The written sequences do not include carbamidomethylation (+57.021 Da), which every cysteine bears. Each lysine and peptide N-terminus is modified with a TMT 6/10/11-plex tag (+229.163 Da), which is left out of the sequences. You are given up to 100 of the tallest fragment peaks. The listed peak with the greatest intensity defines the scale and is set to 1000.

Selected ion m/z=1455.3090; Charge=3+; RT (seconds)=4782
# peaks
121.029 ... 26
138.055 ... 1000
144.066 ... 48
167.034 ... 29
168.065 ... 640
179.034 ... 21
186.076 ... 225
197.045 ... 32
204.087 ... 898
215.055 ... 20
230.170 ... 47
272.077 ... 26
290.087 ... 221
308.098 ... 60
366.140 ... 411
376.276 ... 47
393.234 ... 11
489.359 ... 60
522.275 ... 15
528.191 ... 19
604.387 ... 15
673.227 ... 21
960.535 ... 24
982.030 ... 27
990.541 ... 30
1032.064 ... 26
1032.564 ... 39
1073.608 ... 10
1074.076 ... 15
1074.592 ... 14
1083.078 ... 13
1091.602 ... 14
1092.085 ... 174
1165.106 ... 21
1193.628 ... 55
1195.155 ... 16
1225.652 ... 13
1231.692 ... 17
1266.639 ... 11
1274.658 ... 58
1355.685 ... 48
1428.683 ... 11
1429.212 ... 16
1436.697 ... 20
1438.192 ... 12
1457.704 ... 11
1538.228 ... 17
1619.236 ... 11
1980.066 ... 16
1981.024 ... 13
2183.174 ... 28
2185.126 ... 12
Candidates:
* YEN(HexNAc4Hex5Fuc1NeuGc2)LSAINNQDIK with an M+1 precursor | 0.90
Elemental formula: C171[13C]8H290N26[15N]2O95
Calculated monoisotopic mass: 4361.8931 Da
Share of listed intensity explained: 90%
Measured neutral mass: 4362.905 Da (M+1 peak)
Order not shown by the fragments: N3-L4, S5-A6, N8-Q10
Annotation:
376.276: y1
489.359: y2
604.387: y3
960.535: y6
1073.608: y7
1231.692: y9
393.234: b1
522.275: b2
138.055: HexNAc fragment
144.066: HexNAc fragment
168.065: HexNAc-2H2O
186.076: HexNAc-H2O
204.087: HexNAc
290.087: NeuGc-H2O
308.098: NeuGc
366.140: HexHexNAc
528.191: Hex2HexNAc
990.541: Y0²⁺
1092.085: Y1²⁺
1165.106: Y1+Fuc²⁺
1193.628: Y2²⁺
1274.658: Y3²⁺
1355.685: Y4²⁺
1436.697: Y5²⁺
1980.066: Y0
2183.174: Y1
230.170: tag ion

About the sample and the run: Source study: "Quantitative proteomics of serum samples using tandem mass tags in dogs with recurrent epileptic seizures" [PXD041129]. Organism(s): Canis lupus. Serum proteins reduced, alkylated, acetone precipitated, trypsin digested, TMT six-plex labeled, combined with internal standard pool; nanoLC C18 120 min gradient, Q Exactive Plus DDA Top8. Sample conditions: material: serum. Proteins were proteolysed with trypsin.